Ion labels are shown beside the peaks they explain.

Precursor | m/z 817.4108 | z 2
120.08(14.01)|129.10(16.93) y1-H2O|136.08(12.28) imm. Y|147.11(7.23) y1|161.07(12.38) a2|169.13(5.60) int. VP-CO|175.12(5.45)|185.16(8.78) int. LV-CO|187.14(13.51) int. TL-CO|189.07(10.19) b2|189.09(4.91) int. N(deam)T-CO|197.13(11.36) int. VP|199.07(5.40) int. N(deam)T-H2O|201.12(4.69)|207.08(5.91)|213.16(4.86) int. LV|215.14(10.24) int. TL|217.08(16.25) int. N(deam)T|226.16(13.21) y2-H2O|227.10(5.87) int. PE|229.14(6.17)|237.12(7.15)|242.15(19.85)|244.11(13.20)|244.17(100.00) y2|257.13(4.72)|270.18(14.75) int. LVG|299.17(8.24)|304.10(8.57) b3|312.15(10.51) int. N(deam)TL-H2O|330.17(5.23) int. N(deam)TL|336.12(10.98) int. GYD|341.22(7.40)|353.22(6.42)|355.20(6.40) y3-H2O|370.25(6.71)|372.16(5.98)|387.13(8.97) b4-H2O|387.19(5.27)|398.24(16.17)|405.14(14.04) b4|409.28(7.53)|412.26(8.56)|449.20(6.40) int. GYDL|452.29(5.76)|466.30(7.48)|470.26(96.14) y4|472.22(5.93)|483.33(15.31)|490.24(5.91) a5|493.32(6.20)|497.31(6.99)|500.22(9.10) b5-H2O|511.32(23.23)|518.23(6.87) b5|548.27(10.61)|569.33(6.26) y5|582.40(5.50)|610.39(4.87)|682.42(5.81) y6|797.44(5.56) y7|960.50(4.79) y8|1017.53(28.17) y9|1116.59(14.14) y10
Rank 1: GMN(deam)TLVGYDLVPEPK
Confidence: 99%
Modified residues: deamidation on N3
Elemental formula: C73H116N16O24S
Precursor mass error: +0.1 ppm
Share of listed intensity explained: 68%
Source protein: Cytochrome c oxidase subunit 5A, mitochondrial (Cox5a, P12787)
Position in protein: 69-83
Organism: Mus musculus

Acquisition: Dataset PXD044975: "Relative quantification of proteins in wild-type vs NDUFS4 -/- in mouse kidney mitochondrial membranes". Sample from Mus musculus. Conditions of this sample: material: kidney mitochondrial membranes; genotype: Ndufs4 knockout (-/-); health: Leigh syndrome model; time: age 4-5 weeks. enzyme=trypsin. The instrument was Q Exactive HF, and the fragmentation method was HCD.